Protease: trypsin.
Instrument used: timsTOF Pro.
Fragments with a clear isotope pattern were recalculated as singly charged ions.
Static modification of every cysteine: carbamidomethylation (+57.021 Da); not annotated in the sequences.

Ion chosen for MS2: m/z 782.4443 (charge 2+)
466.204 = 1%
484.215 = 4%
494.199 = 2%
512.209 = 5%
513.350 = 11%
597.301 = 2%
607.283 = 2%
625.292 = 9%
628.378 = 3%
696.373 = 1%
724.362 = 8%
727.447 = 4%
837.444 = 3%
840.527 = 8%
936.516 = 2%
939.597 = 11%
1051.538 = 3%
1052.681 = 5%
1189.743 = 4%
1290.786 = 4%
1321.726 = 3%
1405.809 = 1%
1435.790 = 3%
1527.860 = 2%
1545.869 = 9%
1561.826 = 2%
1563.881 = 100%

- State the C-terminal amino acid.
  K, lysine.

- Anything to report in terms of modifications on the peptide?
  The answer is no.

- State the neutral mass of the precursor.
  1562.874 Da, from (m/z − 1.00728) × 2.

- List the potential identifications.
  {"GTDTHLVLVDLRPK": "99%"}

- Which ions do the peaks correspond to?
  484.215 a5+; 494.199 b5-H2O+; 512.209 b5+; 513.350 y4+; 597.301 a6+; 607.283 b6-H2O+; 625.292 b6+; 628.378 y5+; 724.362 b7+; 727.447 y6+; 837.444 b8+; 840.527 y7+; 936.516 b9+; 939.597 y8+; 1051.538 b10+; 1052.681 y9+; 1189.743 y10+; 1290.786 y11+; 1405.809 y12+; 1563.881 precursor+

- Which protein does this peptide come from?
  Serine hydroxymethyltransferase, mitochondrial (Shmt2, Q9CZN7), residues 376 to 389.